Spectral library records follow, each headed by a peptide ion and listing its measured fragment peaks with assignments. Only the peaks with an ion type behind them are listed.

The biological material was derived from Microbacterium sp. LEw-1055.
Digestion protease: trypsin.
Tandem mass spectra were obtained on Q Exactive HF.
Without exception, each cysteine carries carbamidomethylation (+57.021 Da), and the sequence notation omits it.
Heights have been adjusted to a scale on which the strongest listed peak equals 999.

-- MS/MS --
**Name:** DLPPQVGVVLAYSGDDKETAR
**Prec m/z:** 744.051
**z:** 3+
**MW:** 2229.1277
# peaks
> 175.119 = 238 [y1]
> 195.112 = 59 [internal-PP]
> 201.123 = 999 [a2]
> 226.118 = 634 [internal-PQ]
> 229.118 = 106 [b2]
> 256.165 = 204 [internal-VGV]
> 323.173 = 310 [internal-PPQ]
> 325.188 = 103 [internal-PQV]
> 347.206 = 75 [y3]
> 422.241 = 244 [internal-PPQV]
> 476.244 = 231 [y4]
> 481.280 = 67 [internal-PQVGV]
> 578.329 = 386 [internal-PPQVGV]
> 604.340 = 230 [y5]
> 719.369 = 117 [y6]
> 891.421 = 419 [y8]
> 978.456 = 640 [y9]
> 1141.506 = 456 [y10]
> 1212.554 = 367 [y11]
> 1325.620 = 86 [y12]
> 1424.708 = 112 [y13]
Posterior probability: 99%

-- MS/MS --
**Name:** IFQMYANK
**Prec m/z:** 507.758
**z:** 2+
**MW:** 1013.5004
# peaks
> 84.045 = 35 [imm Q-NH3]
> 84.081 = 77 [imm K-NH3]
> 86.097 = 999 [imm L/I]
> 101.071 = 122 [imm Q]
> 120.081 = 665 [imm F]
> 129.102 = 149 [y1-H2O]
> 136.076 = 151 [imm Y]
> 147.113 = 36 [y1]
> 233.165 = 300 [a2]
> 260.106 = 27 [internal-QM]
> 261.156 = 168 [b2]
> 276.132 = 98 [internal-FQ]
> 332.191 = 75 [y3]
> 495.257 = 59 [y4]
> 626.291 = 27 [y5]
> 737.328 = 21 [b6-NH3]
Posterior probability: 99%

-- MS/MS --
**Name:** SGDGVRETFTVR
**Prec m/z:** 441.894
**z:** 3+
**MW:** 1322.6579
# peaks
> 102.055 = 75 [imm E]
> 112.087 = 60 [imm R-NH3]
> 117.066 = 588 [a2]
> 120.081 = 633 [imm F]
> 127.051 = 50 [b2-H2O]
> 145.061 = 494 [b2]
> 158.092 = 191 [y1-NH3]
> 175.119 = 999 [y1]
> 257.161 = 65 [y2-NH3]
> 274.187 = 69 [y2]
> 375.236 = 92 [y3]
> 522.304 = 48 [y4]
> 623.356 = 57 [y5]
> 752.396 = 74 [y6]
Posterior probability: 99%